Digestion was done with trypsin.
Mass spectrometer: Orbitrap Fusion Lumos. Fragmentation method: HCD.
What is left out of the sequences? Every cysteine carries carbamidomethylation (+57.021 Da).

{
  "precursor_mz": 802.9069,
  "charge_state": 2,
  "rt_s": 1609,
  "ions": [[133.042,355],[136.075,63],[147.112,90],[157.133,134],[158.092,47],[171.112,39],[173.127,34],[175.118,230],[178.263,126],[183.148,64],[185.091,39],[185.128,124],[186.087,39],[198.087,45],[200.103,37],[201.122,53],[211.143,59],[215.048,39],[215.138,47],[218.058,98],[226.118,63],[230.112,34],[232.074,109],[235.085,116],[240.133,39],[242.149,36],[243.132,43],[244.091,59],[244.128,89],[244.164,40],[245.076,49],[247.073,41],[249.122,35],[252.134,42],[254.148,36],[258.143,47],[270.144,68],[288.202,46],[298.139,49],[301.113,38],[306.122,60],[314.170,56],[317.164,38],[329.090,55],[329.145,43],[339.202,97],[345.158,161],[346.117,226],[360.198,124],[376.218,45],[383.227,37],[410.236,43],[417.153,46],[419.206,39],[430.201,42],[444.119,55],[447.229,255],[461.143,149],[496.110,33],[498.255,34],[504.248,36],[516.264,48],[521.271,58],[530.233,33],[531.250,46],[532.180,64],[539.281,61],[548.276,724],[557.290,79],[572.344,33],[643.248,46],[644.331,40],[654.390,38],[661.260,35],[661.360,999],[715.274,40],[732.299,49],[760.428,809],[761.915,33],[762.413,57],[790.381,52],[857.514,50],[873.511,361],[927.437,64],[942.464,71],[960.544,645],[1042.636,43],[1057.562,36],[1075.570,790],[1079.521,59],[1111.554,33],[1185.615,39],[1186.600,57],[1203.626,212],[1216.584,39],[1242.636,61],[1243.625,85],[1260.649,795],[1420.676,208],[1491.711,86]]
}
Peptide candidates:
- IACGQDSLVITSGQR, confident
Molecular formula: C65H113N21O24S
Explained intensity: 74%
Bond coverage: 13 of 14
Residues whose order the peaks leave open: G13-Q14
Marked peaks: 175.118 is y1, 360.198 is y3, 447.229 is y4, 548.276 is y5, 661.360 is y6, 760.428 is y7, 873.511 is y8, 960.544 is y9, 1075.570 is y10, 1203.626 is y11, 1260.649 is y12, 1420.676 is y13, 1491.711 is y14, 185.128 is b2, 345.158 is b3, 530.233 is b5, 732.299 is b7, 158.092 is y1-NH3, 430.201 is y4-NH3, 531.250 is y5-NH3, 644.331 is y6-NH3, 1057.562 is y10-H2O, 1185.615 is y11-H2O, 1186.600 is y11-NH3, 1242.636 is y12-H2O, 1243.625 is y12-NH3, 715.274 is b7-NH3, 157.133 is a2, 317.164 is a3, 173.127 is internal SL-CO, 186.087 is internal GQ, 201.122 is internal SL, 215.138 is internal IT, 218.058 is internal CG, 232.074 is internal AC, 244.091 is internal QD, 301.113 is internal GQD, 346.117 is internal CGQ, 417.153 is internal ACGQ, 461.143 is internal CGQD, 133.042 is C(cam) immonium